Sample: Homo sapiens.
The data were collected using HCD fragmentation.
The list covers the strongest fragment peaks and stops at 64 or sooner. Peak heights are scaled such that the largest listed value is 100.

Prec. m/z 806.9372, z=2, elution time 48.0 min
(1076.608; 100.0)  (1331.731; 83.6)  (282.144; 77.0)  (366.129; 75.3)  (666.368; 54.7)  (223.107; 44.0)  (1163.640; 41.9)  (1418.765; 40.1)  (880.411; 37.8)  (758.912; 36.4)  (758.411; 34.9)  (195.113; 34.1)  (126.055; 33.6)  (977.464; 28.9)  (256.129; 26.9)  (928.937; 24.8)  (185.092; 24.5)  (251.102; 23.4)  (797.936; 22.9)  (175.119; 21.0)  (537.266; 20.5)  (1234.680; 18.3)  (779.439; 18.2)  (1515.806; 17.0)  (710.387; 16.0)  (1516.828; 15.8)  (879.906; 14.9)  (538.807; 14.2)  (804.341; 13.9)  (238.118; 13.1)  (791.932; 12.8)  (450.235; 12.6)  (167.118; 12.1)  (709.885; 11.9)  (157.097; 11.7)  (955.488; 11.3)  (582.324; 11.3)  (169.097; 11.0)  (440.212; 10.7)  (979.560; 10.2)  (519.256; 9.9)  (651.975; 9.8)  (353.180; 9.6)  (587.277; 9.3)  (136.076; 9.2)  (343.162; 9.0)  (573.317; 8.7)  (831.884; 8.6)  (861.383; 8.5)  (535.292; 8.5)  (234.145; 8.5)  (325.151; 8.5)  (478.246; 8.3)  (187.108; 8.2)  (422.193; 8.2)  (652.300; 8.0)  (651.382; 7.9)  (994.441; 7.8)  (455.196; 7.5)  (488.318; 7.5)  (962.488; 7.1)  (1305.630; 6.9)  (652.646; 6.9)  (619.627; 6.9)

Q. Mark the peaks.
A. 175.119 y1; 488.318 y4; 651.382 y5; 779.439 y6; 979.560 y8; 1076.608 y9; 538.807 y9++; 1163.640 y10; 582.324 y10++; 1234.680 y11; 1331.731 y12; 666.368 y12++; 1418.765 y13; 709.885 y13++; 1515.806 y14; 758.411 y14++; 195.113 b2; 282.144 b3; 450.235 b5; 537.266 b6; 962.488 b10; 573.317 y10-H2O++; 519.256 b6-H2O; 167.118 a2; 797.936 precursor-H2O++; 157.097 int. PS-CO; 169.097 int. PA; 185.092 int. PS; 223.107 int. YS-CO; 238.118 int. SPA-H2O; 251.102 int. YS; 256.129 int. SPA; 343.162 int. SPAS; 353.180 int. PSPA; 440.212 int. PSPAS; 136.076 imm. Y; 710.387 y13++ isotope; 758.912 y14++ isotope

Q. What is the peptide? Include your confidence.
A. {"PPSPASPSIQYSILR": "99%"}

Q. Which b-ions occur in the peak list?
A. b2, b3, b5, b6 and b10.